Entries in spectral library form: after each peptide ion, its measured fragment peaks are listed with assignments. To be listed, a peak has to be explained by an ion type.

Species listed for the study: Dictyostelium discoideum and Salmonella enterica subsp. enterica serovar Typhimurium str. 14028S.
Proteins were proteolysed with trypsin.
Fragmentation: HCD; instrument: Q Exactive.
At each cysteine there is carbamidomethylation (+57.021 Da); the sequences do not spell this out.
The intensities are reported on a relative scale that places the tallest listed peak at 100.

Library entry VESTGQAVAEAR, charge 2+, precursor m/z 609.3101
- 101.071 ... 8.5 = imm Q
- 102.055 ... 10.3 = imm E
- 159.076 ... 12.4 = TG internal
- 161.092 ... 8.3 = ST-CO internal
- 171.076 ... 9.6 = ST-H2O internal
- 175.119 ... 30.5 = y1
- 189.086 ... 13.2 = ST internal
- 201.123 ... 95.1 = a2
- 229.117 ... 74.1 = b2
- 246.155 ... 35.2 = y2
- 375.195 ... 10.2 = y3
- 446.232 ... 45.2 = y4
- 545.300 ... 39.1 = y5
- 600.300 ... 14.6 = p-H2O++
- 600.799 ... 15.3 = p-NH3++
- 616.339 ... 72.4 = y6
- 744.394 ... 16.0 = y7
- 801.420 ... 61.2 = y8
- 902.458 ... 35.8 = y9
- 972.462 ... 34.2 = b10
- 989.497 ... 100.0 = y10
ID confidence: firm, 99%